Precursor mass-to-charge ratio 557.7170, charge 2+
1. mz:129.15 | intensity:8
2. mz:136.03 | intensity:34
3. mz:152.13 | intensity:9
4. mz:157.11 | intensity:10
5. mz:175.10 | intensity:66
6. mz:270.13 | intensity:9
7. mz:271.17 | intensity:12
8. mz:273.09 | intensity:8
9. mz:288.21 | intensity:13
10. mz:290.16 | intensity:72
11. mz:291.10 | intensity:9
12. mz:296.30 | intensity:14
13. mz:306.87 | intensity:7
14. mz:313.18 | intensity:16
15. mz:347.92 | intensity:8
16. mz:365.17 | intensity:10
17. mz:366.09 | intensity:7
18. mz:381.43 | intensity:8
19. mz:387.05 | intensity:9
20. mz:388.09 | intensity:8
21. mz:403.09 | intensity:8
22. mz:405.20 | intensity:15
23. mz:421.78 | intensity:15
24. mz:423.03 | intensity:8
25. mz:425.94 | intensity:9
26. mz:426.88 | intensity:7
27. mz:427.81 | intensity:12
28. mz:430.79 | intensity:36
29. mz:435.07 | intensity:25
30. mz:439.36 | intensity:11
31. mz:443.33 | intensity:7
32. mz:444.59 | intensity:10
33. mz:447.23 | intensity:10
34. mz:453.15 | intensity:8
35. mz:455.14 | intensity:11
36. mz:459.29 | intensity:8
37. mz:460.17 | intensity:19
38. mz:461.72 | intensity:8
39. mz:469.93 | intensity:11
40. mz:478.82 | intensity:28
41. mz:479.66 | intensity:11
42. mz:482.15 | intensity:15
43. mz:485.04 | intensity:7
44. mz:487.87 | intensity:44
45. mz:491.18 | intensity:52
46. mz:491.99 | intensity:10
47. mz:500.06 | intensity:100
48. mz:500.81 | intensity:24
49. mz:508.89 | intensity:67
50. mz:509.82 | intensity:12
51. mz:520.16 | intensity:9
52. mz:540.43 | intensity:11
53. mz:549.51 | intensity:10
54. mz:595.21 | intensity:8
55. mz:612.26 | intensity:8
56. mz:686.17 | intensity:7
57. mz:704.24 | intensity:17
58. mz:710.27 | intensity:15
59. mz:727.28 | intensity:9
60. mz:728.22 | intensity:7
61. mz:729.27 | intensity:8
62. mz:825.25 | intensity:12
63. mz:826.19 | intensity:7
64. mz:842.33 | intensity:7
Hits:
1. RRS(ph)DDDDR	99%
Modified residues: phosphorylation on S3; Calculated mass: 1113.4200 Da; Error: -0.5 ppm; Measured neutral mass: 1113.419 Da; Order not fixed by the main ion series: S3-D4
Annotated peaks:
ion	m/z
a1	129.15
y1-H2O	157.11
y1	175.10
y2-NH3	273.09
y2	290.16
b5-H3PO4++	306.87
b2	313.18
y3	405.20
b7-H3PO4++	421.78
y7-H3PO4++	430.79
p-H3PO4++	508.89
y4	520.16
b4	595.21
b5-H3PO4	612.26
y6-H3PO4	704.24
b5	710.27
b6-H3PO4	727.28
b6	825.25
b6 iso1	826.19
b7-H3PO4	842.33

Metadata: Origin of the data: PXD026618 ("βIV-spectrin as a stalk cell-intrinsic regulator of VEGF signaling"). This sample is of Mus musculus origin. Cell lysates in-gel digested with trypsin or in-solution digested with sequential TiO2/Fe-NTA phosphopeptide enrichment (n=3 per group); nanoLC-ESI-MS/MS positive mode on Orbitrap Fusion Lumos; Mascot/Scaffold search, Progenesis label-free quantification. Experimental condition: material: endothelial cells; extract: phosphopeptide enrichment, TiO2. MS/MS acquired on Orbitrap Fusion Lumos. Fragment m/z values are accurate only to about 0.5.